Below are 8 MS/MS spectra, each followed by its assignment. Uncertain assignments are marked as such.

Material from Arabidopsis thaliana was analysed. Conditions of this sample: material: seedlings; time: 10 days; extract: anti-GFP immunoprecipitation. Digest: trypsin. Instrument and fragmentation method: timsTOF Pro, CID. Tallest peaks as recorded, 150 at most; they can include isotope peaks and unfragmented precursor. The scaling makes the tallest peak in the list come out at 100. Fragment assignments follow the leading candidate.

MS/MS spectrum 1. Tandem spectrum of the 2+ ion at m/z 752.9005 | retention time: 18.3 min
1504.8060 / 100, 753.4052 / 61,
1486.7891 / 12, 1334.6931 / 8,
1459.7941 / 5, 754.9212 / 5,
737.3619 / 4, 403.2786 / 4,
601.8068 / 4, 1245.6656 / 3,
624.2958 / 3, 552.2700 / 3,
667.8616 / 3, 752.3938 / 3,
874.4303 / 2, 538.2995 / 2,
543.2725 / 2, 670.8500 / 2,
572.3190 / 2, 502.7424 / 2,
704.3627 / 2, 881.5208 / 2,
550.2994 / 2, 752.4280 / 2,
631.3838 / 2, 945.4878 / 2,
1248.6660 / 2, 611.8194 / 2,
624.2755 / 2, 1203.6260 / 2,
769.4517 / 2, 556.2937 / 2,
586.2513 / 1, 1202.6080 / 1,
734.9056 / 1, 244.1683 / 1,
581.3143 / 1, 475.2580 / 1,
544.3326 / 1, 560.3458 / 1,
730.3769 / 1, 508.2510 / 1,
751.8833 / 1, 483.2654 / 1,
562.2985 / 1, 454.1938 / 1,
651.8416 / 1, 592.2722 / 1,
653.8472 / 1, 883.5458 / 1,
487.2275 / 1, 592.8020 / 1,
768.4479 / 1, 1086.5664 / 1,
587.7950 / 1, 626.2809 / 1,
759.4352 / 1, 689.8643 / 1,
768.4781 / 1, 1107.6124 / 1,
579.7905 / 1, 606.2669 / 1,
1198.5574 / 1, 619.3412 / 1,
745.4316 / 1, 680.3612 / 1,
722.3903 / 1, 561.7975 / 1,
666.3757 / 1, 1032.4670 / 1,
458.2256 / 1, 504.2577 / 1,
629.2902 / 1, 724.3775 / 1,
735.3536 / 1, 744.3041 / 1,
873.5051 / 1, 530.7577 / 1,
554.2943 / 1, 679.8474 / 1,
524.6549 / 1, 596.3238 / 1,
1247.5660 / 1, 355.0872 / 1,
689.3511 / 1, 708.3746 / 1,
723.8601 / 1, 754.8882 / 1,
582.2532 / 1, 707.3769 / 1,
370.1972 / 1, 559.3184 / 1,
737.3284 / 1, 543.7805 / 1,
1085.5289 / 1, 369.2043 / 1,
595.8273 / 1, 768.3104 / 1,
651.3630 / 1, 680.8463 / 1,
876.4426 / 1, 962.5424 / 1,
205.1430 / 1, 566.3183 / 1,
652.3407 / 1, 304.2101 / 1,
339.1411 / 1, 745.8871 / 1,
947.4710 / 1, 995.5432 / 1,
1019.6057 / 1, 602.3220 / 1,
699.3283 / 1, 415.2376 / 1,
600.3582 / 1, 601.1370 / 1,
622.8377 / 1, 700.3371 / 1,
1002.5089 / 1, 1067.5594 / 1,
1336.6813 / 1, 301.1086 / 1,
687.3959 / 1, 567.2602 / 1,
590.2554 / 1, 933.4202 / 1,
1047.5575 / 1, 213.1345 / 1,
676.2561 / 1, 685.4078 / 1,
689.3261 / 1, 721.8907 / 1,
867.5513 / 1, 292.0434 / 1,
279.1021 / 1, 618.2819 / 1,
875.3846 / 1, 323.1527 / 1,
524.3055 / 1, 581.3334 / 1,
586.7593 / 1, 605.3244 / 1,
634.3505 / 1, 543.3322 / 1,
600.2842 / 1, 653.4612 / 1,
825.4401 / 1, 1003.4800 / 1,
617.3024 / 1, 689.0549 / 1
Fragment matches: [(487.2275, "b_5"), (543.2725, "b_11-H2O 2+"), (552.2700, "b_11 2+"), (560.3458, "y_6"), (592.8020, "b_12-H2O 2+"), (595.8273, "y_12 2+"), (596.3238, "y_12 2+ M+1"), (601.8068, "b_12 2+"), (606.2669, "b_6-H2O"), (624.2755, "b_6"), (631.3838, "y_7"), (667.8616, "y_14 2+"), (670.8500, "b_14-H2O 2+"), (679.8474, "b_14 2+"), (737.3619, "b_7"), (768.4479, "y_8"), (874.4303, "b_8"), (881.5208, "y_9"), (1085.5289, "b_11-H2O"), (1202.6080, "b_12"), (1334.6931, "y_14"), (1504.8060, "p")]
Sequences that fit:
1. [Carbamidomethyl]-LSGGDHIHAGTVVGK, more likely than not

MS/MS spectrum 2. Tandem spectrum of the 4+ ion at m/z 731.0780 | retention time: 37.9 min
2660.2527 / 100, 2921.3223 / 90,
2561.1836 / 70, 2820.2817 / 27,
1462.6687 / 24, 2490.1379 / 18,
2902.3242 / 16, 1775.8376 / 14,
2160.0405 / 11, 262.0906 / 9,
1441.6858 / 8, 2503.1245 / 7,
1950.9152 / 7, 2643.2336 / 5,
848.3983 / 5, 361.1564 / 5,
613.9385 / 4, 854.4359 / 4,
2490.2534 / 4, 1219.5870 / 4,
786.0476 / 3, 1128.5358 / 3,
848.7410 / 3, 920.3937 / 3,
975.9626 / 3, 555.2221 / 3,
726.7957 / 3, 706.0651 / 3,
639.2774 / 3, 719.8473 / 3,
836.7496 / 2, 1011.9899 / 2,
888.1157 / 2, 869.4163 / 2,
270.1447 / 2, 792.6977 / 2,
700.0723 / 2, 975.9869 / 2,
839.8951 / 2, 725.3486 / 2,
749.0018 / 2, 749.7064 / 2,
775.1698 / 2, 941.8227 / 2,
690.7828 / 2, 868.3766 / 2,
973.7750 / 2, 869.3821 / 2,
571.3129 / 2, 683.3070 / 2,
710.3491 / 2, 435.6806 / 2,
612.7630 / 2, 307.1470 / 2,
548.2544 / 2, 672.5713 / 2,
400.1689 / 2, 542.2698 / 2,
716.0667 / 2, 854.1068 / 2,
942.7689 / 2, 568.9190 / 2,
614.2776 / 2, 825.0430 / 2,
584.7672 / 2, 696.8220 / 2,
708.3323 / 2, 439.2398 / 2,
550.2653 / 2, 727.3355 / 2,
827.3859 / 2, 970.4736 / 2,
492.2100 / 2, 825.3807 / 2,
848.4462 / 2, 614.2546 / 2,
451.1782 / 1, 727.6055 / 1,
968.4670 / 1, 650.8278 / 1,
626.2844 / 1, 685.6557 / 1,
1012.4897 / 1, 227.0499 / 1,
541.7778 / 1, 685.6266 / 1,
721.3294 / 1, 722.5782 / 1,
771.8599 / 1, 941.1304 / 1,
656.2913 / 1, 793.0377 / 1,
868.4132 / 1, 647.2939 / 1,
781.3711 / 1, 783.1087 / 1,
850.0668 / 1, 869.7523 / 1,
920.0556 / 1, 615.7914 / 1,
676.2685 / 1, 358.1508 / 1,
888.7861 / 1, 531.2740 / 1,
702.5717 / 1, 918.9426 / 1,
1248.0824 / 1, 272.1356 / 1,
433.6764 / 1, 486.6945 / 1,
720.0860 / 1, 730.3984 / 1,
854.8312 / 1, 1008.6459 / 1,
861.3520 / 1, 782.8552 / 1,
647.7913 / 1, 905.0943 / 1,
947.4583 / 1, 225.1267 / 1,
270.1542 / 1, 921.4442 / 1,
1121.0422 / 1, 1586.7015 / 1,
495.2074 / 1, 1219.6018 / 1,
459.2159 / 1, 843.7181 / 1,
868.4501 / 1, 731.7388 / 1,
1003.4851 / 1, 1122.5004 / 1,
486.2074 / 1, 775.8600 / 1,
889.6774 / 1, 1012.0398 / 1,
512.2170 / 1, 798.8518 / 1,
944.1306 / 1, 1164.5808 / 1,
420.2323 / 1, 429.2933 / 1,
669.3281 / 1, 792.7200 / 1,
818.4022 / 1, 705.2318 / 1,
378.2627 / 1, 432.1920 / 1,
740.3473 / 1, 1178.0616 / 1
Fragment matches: [(262.0906, "b_2"), (307.1470, "y_2"), (361.1564, "b_3"), (420.2323, "y_3"), (432.1920, "b_4"), (486.2074, "b_9 2+"), (531.2740, "y_4-H2O"), (541.7778, "y_9 2+"), (613.9385, "b_16 3+"), (614.2776, "b_16 3+ M+1"), (676.2685, "b_6"), (710.3491, "y_12 2+"), (721.3294, "y_6"), (868.3766, "y_7"), (869.3821, "y_7 M+1"), (920.3937, "b_16 2+"), (947.4583, "y_15 2+"), (975.9626, "y_16 2+"), (1219.5870, "y_10"), (1950.9152, "y_16"), (2490.1379, "y_21"), (2561.1836, "y_22"), (2643.2336, "y_23-NH3"), (2660.2527, "y_23"), (2820.2817, "y_24"), (2921.3223, "p")]
Sequences that fit:
1. TC[Carbamidomethyl]VADESHAGC[Carbamidomethyl]EK[Carbamidomethyl]SLHTLFGDELC[Carbamidomethyl]K, about even
2. TC[Carbamidomethyl]VADESHAGC[Carbamidomethyl]E[Carbamidomethyl]KSLHTLFGDELC[Carbamidomethyl]K, less likely
3. TC[Carbamidomethyl]VADESH[Carbamidomethyl]AGC[Carbamidomethyl]EKSLHTLFGDELC[Carbamidomethyl]K, less likely

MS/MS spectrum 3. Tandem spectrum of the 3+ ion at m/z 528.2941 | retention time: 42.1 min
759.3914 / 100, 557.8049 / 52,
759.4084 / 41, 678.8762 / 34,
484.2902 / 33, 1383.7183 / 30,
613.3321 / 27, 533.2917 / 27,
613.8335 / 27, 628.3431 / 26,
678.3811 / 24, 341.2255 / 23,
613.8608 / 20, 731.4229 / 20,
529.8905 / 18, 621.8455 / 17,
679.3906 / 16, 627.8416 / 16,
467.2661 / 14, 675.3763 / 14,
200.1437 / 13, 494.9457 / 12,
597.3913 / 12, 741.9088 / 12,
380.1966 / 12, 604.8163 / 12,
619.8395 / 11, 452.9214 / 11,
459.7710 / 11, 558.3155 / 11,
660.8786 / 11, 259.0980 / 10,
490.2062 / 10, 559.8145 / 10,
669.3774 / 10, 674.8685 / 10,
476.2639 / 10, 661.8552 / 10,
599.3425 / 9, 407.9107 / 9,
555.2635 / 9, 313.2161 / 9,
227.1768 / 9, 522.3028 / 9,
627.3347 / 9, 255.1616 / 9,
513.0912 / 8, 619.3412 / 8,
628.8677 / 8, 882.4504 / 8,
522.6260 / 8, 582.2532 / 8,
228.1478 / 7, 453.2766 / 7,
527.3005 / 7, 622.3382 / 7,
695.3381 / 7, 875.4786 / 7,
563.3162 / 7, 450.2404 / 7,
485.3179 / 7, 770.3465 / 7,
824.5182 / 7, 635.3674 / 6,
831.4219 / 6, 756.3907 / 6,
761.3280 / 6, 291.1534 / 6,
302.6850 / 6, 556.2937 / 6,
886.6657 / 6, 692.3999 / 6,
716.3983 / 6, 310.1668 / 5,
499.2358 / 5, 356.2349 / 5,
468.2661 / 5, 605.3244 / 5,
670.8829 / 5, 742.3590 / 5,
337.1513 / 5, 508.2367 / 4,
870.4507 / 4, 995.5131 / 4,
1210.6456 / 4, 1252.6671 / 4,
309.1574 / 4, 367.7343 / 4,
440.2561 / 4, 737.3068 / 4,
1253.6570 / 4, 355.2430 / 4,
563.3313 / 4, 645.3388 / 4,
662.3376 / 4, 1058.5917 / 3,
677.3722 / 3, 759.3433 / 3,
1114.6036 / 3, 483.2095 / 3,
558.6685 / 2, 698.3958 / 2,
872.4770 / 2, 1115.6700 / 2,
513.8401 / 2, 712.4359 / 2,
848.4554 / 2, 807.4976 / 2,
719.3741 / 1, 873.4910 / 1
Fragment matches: [(200.1437, "a_2"), (341.2255, "b_3"), (356.2349, "internal-GK[Carbamidomethyl]I"), (380.1966, "y_7 2+"), (476.2639, "y_4"), (484.2902, "internal-LQGK[Carbamidomethyl]"), (522.3028, "p-H2O 3+"), (522.6260, "p-NH3 3+"), (533.2917, "y_5"), (557.8049, "y_10 2+"), (613.3321, "y_11-NH3 2+"), (613.8335, "y_11-NH3 2+ M+1"), (619.3412, "b_11-NH3 2+"), (619.8395, "b_11-NH3 2+ M+1"), (621.8455, "y_11 2+"), (627.8416, "b_11 2+"), (662.3376, "y_6"), (669.3774, "y_12-H2O 2+"), (678.3811, "y_12 2+"), (742.3590, "y_7-NH3"), (759.3914, "y_7"), (824.5182, "b_7"), (872.4770, "y_8"), (1114.6036, "y_10")]
Sequences that fit:
1. NLLQGK[Carbamidomethyl]IPEGFGPR, more likely than not

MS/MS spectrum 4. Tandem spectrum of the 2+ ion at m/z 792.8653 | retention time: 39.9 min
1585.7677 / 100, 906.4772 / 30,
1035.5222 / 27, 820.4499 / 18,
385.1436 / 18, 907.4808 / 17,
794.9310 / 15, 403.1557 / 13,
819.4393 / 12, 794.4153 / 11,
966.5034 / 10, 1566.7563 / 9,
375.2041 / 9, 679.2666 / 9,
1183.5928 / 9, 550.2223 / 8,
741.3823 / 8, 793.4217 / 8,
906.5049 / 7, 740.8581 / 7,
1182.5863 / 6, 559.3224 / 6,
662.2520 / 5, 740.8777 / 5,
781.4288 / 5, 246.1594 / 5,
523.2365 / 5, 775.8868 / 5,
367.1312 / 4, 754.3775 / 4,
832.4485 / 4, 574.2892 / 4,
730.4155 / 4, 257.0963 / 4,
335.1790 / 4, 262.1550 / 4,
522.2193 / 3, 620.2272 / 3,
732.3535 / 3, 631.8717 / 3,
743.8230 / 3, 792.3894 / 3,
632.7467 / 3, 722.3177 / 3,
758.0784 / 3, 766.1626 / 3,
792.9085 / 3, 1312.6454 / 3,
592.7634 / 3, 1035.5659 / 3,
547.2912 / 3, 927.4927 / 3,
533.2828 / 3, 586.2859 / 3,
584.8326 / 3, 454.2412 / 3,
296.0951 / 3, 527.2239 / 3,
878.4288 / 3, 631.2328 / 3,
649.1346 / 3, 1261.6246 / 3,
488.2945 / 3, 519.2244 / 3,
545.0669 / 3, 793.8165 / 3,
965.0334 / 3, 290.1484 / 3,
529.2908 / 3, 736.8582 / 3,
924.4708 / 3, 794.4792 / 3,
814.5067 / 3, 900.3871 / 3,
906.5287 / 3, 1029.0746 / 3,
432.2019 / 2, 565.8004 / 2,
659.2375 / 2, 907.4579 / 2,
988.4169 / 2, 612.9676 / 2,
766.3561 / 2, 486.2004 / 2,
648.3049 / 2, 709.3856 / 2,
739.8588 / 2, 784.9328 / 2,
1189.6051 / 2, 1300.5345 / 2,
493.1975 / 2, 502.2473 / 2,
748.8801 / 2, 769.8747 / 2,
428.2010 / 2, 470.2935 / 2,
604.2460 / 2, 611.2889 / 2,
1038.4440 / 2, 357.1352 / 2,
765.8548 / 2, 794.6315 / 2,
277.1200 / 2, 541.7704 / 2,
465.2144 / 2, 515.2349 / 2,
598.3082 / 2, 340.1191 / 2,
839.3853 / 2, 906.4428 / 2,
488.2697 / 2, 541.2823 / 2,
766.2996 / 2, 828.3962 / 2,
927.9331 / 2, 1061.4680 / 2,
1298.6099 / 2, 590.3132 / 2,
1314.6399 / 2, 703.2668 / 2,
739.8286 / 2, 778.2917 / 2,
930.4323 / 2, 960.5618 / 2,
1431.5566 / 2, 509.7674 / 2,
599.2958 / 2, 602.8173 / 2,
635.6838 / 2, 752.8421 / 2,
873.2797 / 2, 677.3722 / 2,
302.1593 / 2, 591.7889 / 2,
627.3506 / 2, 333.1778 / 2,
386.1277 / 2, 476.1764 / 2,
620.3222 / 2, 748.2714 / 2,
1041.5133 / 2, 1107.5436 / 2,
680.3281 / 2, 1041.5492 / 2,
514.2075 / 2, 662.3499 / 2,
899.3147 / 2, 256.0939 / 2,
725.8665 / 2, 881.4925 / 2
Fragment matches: [(246.1594, "y_2"), (256.0939, "b_2-H2O"), (375.2041, "y_3"), (385.1436, "b_3-H2O"), (403.1557, "b_3"), (488.2945, "y_4"), (493.1975, "internal-EFES"), (550.2223, "b_4"), (559.3224, "y_5"), (574.2892, "internal-PYALE"), (591.7889, "y_10 2+"), (679.2666, "b_5"), (766.2996, "b_6"), (819.4393, "y_7"), (906.4772, "y_8"), (1035.5222, "y_9"), (1182.5863, "y_10"), (1183.5928, "y_10 M+1")]
Sequences that fit:
1. [Carbamidomethyl]-DTEFESPYALEAR, about even
2. DTE[Carbamidomethyl]FESPYALEAR, less likely
3. D[Carbamidomethyl]TEFESPYALEAR, less likely

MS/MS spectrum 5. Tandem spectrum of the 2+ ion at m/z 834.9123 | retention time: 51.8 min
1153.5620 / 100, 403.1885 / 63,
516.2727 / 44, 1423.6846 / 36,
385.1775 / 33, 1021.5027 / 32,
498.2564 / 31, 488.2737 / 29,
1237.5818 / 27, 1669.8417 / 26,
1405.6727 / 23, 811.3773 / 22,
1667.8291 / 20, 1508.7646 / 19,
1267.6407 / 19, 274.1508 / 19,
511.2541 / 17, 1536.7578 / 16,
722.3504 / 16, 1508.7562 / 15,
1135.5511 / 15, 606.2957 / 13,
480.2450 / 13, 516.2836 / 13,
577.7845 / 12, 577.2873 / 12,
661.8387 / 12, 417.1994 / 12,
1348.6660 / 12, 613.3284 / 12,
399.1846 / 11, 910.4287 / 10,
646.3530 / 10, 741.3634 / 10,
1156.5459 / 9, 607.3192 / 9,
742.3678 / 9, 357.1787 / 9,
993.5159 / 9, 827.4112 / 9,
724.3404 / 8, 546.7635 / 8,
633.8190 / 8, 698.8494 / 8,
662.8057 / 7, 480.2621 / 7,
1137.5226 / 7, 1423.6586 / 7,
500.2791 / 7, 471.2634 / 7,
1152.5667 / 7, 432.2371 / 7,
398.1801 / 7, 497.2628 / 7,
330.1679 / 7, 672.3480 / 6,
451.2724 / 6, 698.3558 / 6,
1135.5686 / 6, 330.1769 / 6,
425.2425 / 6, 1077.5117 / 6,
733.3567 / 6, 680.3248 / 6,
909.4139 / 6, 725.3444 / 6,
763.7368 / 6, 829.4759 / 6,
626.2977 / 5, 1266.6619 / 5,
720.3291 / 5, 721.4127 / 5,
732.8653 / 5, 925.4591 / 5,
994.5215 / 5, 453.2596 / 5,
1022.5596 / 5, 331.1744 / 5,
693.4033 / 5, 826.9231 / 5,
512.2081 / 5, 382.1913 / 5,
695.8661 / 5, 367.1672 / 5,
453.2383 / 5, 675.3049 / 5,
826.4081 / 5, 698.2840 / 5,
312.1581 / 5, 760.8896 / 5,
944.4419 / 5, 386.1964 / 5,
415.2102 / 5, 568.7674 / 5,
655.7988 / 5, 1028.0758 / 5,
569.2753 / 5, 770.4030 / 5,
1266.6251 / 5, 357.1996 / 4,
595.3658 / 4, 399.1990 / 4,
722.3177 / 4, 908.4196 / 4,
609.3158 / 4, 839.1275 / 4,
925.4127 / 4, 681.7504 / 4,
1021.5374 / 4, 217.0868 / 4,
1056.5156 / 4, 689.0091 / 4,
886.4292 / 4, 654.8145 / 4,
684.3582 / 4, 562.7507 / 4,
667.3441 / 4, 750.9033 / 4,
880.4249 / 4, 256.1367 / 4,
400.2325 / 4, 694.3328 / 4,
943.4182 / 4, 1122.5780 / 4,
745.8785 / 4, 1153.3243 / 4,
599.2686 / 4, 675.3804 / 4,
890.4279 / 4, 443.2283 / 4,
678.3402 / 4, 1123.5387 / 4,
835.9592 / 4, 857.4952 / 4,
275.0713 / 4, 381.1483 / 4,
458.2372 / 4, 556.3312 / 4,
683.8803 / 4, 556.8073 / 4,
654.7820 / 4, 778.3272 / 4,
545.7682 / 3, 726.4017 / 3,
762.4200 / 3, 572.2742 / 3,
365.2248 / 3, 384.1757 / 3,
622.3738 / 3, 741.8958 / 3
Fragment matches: [(312.1581, "internal-SEL-H2O"), (330.1679, "internal-SEL"), (382.1913, "internal-IMH"), (385.1775, "b_4-H2O"), (403.1885, "b_4"), (488.2737, "a_5"), (498.2564, "b_5-H2O"), (516.2727, "b_5"), (568.7674, "y_9-NH3 2+"), (577.2873, "y_9 2+"), (577.7845, "y_9 2+ M+1"), (613.3284, "b_6"), (633.8190, "y_10 2+"), (675.3049, "y_5"), (698.3558, "y_11 2+"), (726.4017, "b_7"), (732.8653, "y_12-H2O 2+"), (733.3567, "y_12-NH3 2+"), (826.4081, "p-NH3 2+"), (925.4127, "y_7-H2O"), (943.4182, "y_7"), (1056.5156, "y_8"), (1122.5780, "b_10"), (1135.5511, "y_9-H2O"), (1153.5620, "y_9"), (1237.5818, "b_11"), (1266.6251, "y_10"), (1405.6727, "b_12-H2O"), (1423.6586, "b_12"), (1508.7646, "a_13"), (1536.7578, "b_13")]
Sequences that fit:
1. SVSELPIMHQDWLN, almost certain

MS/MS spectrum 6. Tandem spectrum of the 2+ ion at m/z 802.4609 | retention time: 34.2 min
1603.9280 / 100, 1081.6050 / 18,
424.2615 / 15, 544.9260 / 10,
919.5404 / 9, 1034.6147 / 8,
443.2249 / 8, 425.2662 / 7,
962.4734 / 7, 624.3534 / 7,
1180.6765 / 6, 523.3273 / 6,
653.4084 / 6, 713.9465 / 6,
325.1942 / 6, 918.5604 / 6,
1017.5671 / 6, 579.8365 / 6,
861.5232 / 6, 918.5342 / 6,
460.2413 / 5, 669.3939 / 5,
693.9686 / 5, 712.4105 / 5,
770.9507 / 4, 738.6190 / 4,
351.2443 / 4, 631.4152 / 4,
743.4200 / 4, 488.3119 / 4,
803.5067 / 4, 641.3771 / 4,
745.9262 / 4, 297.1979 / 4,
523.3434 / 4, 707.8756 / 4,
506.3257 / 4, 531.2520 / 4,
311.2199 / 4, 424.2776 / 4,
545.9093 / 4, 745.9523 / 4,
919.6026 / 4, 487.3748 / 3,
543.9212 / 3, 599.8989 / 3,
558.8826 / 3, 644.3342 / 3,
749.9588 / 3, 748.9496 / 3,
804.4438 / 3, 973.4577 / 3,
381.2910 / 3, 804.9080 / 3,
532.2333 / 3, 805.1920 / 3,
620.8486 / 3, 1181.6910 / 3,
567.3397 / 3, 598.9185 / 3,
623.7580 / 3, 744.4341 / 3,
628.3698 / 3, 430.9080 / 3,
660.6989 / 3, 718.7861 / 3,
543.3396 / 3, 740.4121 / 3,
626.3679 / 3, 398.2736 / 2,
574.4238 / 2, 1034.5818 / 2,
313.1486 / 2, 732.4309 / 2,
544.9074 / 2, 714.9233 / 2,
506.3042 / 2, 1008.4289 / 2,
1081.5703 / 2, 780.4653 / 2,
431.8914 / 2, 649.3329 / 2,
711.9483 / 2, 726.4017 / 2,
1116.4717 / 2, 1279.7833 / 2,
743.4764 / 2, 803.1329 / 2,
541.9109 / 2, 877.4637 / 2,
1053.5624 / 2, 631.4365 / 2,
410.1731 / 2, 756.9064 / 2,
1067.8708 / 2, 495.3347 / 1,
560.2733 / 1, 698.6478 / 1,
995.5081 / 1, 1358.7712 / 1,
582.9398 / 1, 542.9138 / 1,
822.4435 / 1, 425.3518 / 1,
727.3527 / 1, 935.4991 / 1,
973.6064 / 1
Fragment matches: [(297.1979, "a_3"), (325.1942, "b_3"), (424.2615, "b_4"), (425.2662, "b_4 M+1"), (487.3748, "y_4"), (495.3347, "a_5"), (523.3273, "b_5"), (631.4152, "y_6"), (743.4200, "b_7"), (861.5232, "y_8"), (918.5342, "y_9"), (1081.6050, "y_10"), (1180.6765, "y_11"), (1603.9280, "p")]
Sequences that fit:
1. [Carbamidomethyl]-GPLVVYGTEGSKIVK, less likely

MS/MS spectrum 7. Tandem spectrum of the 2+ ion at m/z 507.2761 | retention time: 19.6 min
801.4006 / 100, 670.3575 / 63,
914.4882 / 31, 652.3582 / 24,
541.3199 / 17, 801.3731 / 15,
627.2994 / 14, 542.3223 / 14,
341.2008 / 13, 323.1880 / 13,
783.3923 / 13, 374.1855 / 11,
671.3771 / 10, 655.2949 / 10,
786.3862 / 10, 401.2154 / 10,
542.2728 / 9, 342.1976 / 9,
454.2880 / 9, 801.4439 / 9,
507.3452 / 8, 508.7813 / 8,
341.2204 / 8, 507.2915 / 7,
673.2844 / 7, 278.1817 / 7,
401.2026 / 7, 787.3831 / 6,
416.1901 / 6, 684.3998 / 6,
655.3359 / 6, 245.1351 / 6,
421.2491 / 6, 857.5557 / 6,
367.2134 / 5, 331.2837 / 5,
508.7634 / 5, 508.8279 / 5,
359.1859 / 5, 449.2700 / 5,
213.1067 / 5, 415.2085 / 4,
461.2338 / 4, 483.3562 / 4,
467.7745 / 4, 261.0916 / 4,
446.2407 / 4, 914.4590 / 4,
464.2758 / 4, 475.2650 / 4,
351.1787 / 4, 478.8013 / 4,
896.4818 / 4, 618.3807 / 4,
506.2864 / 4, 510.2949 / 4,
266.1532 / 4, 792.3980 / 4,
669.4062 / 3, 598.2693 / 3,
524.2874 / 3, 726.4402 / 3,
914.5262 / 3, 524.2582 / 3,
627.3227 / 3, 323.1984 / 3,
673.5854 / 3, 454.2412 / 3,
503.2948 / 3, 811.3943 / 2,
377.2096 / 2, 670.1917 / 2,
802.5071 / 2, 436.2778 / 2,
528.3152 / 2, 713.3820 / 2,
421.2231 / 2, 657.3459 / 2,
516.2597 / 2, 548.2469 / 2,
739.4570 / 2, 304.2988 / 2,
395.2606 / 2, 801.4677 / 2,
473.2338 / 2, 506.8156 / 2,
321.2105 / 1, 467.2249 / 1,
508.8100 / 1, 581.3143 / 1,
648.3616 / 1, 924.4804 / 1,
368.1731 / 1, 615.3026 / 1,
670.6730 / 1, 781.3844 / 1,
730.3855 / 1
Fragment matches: [(245.1351, "internal-LM"), (261.0916, "internal-ME"), (323.1880, "y_2-H2O"), (341.2008, "y_2"), (401.2026, "y_6 2+"), (454.2880, "y_3"), (524.2874, "y_4-NH3"), (541.3199, "y_4"), (542.2728, "b_5-H2O"), (652.3582, "y_5-H2O"), (670.3575, "y_5"), (783.3923, "y_6-H2O"), (801.4006, "y_6"), (896.4818, "y_7-H2O"), (914.4882, "y_7")]
Sequences that fit:
1. VLMESIH[Carbamidomethyl]K, more likely than not
2. VLMESIHK[Carbamidomethyl], less likely

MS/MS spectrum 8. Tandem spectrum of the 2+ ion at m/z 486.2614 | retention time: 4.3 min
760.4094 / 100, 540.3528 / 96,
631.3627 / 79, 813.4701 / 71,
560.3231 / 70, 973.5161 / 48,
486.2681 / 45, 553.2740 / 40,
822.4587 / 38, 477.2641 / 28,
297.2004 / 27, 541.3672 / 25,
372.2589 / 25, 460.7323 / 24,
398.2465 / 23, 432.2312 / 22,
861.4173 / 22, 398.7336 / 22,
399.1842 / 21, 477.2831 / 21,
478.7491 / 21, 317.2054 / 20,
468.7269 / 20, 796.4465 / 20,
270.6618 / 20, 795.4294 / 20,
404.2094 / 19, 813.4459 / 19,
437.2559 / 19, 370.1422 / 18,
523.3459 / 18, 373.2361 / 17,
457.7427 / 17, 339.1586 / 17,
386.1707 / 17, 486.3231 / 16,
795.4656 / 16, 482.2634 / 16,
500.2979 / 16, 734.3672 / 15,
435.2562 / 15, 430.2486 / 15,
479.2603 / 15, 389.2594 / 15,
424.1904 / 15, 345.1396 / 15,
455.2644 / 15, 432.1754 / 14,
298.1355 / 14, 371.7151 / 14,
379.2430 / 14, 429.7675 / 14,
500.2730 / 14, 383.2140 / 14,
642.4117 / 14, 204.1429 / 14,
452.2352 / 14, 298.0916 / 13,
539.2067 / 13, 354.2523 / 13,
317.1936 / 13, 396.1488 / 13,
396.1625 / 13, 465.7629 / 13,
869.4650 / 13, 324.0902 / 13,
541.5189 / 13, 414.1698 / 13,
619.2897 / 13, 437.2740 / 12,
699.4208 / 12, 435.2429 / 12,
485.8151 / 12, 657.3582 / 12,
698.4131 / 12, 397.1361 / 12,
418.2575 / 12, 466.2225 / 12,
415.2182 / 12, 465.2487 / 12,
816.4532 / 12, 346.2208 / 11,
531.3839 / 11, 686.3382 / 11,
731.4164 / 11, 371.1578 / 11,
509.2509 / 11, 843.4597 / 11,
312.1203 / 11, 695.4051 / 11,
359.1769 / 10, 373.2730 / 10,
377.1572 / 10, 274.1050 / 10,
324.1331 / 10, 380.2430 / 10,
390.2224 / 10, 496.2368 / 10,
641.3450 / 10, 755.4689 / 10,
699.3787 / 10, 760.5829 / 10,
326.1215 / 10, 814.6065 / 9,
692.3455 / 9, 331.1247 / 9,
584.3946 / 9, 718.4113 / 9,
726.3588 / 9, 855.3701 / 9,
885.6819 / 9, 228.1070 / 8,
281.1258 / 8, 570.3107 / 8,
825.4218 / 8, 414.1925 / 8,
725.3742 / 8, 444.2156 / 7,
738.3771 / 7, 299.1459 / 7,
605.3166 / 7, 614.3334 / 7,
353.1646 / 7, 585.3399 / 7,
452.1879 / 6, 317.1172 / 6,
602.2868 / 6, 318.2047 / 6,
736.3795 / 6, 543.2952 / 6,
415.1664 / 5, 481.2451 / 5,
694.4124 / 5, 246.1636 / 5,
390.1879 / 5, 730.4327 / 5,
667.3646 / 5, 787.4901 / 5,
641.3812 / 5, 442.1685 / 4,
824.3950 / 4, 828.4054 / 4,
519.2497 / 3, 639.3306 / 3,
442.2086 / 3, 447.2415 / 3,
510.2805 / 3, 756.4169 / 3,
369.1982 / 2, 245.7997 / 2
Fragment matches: nothing assigned
Sequences that fit: no reliable match